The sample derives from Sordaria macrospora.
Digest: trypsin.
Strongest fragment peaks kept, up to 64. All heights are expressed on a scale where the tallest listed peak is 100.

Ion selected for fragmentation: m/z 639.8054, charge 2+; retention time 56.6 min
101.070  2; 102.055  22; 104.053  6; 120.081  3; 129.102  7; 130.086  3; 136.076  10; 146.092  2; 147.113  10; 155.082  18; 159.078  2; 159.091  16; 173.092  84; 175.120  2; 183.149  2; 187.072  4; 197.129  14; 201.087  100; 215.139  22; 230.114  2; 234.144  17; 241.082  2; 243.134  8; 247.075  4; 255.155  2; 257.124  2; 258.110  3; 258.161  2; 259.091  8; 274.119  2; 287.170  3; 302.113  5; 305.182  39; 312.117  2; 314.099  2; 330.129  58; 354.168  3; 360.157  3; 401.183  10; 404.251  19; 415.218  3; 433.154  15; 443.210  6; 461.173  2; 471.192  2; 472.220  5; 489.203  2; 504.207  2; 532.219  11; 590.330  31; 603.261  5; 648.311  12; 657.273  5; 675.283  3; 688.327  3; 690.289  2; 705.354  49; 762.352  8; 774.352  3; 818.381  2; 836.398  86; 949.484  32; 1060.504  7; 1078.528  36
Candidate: AEEIMDWVASK
Match confidence: 99%
Modifications: none | Formula: C56H87N13O19S | Theoretical neutral mass: 1277.5962 Da | Mass error: +0.0 ppm | Matched intensity: 86% | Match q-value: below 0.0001 | Protein: Uncharacterized protein (SMACR_09294, A0A8S9A126) | Location: 509-519 | Taxon: Sordaria macrospora | Measured neutral mass: 1277.596 Da | Order taken from the database: A1-E2
Fragment annotation:
101.070  2 [?]; 102.055  22 [immonium E]; 104.053  6 [immonium M]; 120.081  3 [?]; 129.102  7 [y1-H2O+]; 130.086  3 [y1-NH3+]; 136.076  10 [?]; 146.092  2 [?]; 147.113  10 [y1+]; 155.082  18 [?]; 159.078  2 [internal-AS]; 159.091  16 [immonium W]; 173.092  84 [a2+]; 175.120  2 [?]; 183.149  2 [?]; 187.072  4 [?]; 197.129  14 [?]; 201.087  100 [b2+]; 215.139  22 [internal-EI-CO]; 230.114  2 [?]; 234.144  17 [y2+]; 241.082  2 [internal-EE-H2O]; 243.134  8 [internal-EI]; 247.075  4 [internal-MD]; 255.155  2 [?]; 257.124  2 [?]; 258.110  3 [?]; 258.161  2 [?]; 259.091  8 [internal-EE]; 274.119  2 [internal-DW-CO]; 287.170  3 [y3-H2O+]; 302.113  5 [internal-DW]; 305.182  39 [y3+]; 312.117  2 [b3-H2O+]; 314.099  2 [?]; 330.129  58 [b3+]; 354.168  3 [?]; 360.157  3 [internal-IMD]; 401.183  10 [internal-DWV]; 404.251  19 [y4+]; 415.218  3 [a4+]; 433.154  15 [internal-MDW]; 443.210  6 [b4+]; 461.173  2 [?]; 471.192  2 [?]; 472.220  5 [internal-DWVA]; 489.203  2 [internal-EIMD]; 504.207  2 [?]; 532.219  11 [internal-MDWV]; 590.330  31 [y5+]; 603.261  5 [?]; 648.311  12 [?]; 657.273  5 [?]; 675.283  3 [?]; 688.327  3 [y6-NH3+]; 690.289  2 [?]; 705.354  49 [y6+]; 762.352  8 [?]; 774.352  3 [?]; 818.381  2 [y7-H2O+]; 836.398  86 [y7+]; 949.484  32 [y8+]; 1060.504  7 [y9-H2O+]; 1078.528  36 [y9+]